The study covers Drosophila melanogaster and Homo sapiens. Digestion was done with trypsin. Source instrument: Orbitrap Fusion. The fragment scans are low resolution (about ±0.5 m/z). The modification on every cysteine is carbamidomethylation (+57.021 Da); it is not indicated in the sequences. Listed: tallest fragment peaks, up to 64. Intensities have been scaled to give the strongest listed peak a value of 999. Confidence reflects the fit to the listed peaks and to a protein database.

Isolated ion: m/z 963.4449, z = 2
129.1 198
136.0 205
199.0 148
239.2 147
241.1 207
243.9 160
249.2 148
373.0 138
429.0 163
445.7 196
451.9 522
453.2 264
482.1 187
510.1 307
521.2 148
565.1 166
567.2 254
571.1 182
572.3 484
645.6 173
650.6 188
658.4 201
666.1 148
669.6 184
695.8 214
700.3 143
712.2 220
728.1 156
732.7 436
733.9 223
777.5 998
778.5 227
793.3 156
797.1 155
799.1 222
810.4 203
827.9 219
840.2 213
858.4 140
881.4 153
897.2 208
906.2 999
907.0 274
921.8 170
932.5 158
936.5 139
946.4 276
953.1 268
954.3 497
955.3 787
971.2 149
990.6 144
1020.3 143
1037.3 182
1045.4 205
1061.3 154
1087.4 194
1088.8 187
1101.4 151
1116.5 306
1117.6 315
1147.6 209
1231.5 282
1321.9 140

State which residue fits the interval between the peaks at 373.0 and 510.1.
Observed 137.1, residue mass 137.1, matched to histidine (H).

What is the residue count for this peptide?
The peptide is 15 residues long.

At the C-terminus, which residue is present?
Arginine (R).

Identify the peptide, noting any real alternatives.
DKEHGKDYLLCDYNR, probability 99%

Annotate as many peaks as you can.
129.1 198 none
136.0 205 immonium Y
199.0 148 none
239.2 147 none
241.1 207 none
243.9 160 b(2)
249.2 148 none
373.0 138 b(3)
429.0 163 none
445.7 196 none
451.9 522 y(3)
453.2 264 none
482.1 187 a(4)
510.1 307 b(4)
521.2 148 none
565.1 166 none
567.2 254 y(4) or b(5)
571.1 182 none
572.3 484 none
645.6 173 none
650.6 188 none
658.4 201 none
666.1 148 none
669.6 184 none
695.8 214 none
700.3 143 none
712.2 220 none
728.1 156 none
732.7 436 none
733.9 223 none
777.5 998 y(12)^2
778.5 227 none
793.3 156 b(7)-NH3
797.1 155 none
799.1 222 none
810.4 203 b(7) or b(13)-H2O^2
827.9 219 none
840.2 213 y(6)
858.4 140 none
881.4 153 none
897.2 208 none
906.2 999 y(14)^2
907.0 274 none
921.8 170 none
932.5 158 none
936.5 139 none
946.4 276 none
953.1 268 y(7)
954.3 497 precursor-H2O^2
955.3 787 none
971.2 149 none
990.6 144 none
1020.3 143 none
1037.3 182 none
1045.4 205 none
1061.3 154 none
1087.4 194 none
1088.8 187 none
1101.4 151 none
1116.5 306 y(8)
1117.6 315 none
1147.6 209 none
1231.5 282 y(9)
1321.9 140 none

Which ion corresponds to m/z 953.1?
Assignment for m/z 953.1: y(7), i.e. the last 7 residues (LLCDYNR), charge 1+.

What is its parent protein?
F-actin-capping protein subunit beta (cpb, P48603, Drosophila melanogaster), residues 52 to 66.